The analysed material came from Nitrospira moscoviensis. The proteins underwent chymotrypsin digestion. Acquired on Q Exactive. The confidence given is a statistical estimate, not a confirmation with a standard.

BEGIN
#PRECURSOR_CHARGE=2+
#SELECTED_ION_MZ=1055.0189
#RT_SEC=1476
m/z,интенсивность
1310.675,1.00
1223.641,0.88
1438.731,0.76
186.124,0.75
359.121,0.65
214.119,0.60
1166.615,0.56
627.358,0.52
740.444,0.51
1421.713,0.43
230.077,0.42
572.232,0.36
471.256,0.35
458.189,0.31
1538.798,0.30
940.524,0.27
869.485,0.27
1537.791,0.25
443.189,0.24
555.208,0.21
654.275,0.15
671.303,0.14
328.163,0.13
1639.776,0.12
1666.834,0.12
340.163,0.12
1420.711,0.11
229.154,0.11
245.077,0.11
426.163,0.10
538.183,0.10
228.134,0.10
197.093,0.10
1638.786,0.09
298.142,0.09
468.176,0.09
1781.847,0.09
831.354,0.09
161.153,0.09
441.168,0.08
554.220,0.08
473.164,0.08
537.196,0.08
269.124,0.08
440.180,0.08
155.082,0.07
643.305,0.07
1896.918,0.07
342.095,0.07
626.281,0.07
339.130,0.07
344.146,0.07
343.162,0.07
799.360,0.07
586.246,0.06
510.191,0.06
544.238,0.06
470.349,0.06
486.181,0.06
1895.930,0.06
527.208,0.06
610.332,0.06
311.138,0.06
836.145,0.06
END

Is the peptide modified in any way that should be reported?
Nope.

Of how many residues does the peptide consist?
20 amino acid residues.

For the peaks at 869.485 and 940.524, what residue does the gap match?
Gap: 71.039 | Match: alanine (A) | Residue mass: 71.037

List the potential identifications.
* NVNDEVQSGPEAEIRPGNAL [99%]

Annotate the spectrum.
y13: 1310.675
y12: 1223.641
y14: 1438.731
a2: 186.124
int. NDE: 359.121
b2: 214.119
y11: 1166.615
y6: 627.358
y7: 740.444
y14-NH3: 1421.713
int. ND: 230.077
b5: 572.232
y5: 471.256
int. VNDE: 458.189
y15 iso1: 1538.798
y9: 940.524
y8: 869.485
y15: 1537.791
b4: 443.189
b5-NH3: 555.208
b6-NH3: 654.275
b6: 671.303
b3: 328.163
b15 iso1: 1639.776
y16: 1666.834
int. PGNA: 340.163
y14-H2O: 1420.711
int. DE: 245.077
b4-NH3: 426.163
int. VQ: 228.134
b2-NH3: 197.093
b15: 1638.786
int. PEA: 298.142
b5-H2O: 554.220
int. PGN: 269.124
int. GP: 155.082
a6: 643.305
y18 iso1: 1896.918
int. DEV: 344.146
b7: 799.360
a5: 544.238
y18: 1895.930
y6-NH3: 610.332
b3-NH3: 311.138